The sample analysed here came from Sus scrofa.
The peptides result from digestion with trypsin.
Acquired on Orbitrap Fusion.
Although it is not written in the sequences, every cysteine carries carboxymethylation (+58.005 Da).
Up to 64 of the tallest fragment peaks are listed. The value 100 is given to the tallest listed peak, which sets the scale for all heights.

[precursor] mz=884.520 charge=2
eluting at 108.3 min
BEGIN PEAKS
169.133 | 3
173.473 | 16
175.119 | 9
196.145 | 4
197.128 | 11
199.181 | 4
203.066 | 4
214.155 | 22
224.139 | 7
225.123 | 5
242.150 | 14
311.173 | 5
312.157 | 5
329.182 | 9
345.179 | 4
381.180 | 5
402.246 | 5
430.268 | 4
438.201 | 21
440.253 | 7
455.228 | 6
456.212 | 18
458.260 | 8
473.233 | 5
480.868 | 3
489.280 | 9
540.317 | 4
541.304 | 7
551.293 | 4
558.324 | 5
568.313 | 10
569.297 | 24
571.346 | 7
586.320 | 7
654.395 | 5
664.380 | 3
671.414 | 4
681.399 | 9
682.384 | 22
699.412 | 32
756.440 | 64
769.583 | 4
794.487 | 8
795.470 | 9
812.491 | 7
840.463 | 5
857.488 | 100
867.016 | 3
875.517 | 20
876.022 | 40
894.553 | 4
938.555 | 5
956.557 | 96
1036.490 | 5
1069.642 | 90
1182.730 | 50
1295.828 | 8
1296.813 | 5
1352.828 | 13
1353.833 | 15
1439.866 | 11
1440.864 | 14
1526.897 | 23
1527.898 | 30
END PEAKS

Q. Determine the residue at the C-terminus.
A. Arginine, written R.

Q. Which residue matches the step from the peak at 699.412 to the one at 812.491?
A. Between the peaks lies a gap of 113.079, matching leucine or isoleucine (L/I), for which the residue mass is 113.084.

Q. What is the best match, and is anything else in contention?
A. QLSSGLLLVTGPLSLNR - 0.99

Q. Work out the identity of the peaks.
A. {"y8": 857.488, "y9": 956.557, "b11": 1069.642, "y7": 756.440, "y11": 1182.730, "prec-NH3 2+": 876.022, "b7": 699.412, "y15 13C": 1527.898, "b6-NH3": 569.297, "y15": 1526.897, "b7-NH3": 682.384, "a2": 214.155, "prec-H2O 2+": 875.517, "b5-NH3": 456.212, "y13 13C": 1353.833, "y14 13C": 1440.864, "b2": 242.150, "y13": 1352.828, "y14": 1439.866, "b6-H2O": 568.313, "b3": 329.182, "y4": 489.280, "b8-NH3": 795.470, "b7-H2O": 681.399, "y1": 175.119, "y12": 1295.828, "b8-H2O": 794.487, "b8": 812.491, "b2-H2O": 224.139, "b6": 586.320, "b5-H2O": 455.228, "b3-NH3": 312.157, "y3": 402.246, "b5": 473.233, "y8-NH3": 840.463, "y9-H2O": 938.555, "b2-NH3": 225.123, "b3-H2O": 311.173, "a6": 558.324, "a7": 671.414, "int LSSG": 345.179}

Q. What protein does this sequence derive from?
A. Large ribosomal subunit protein eL6 (RPL6, Q2YGT9), residues 163 to 179; the same sequence is also encoded elsewhere (other genes: 4).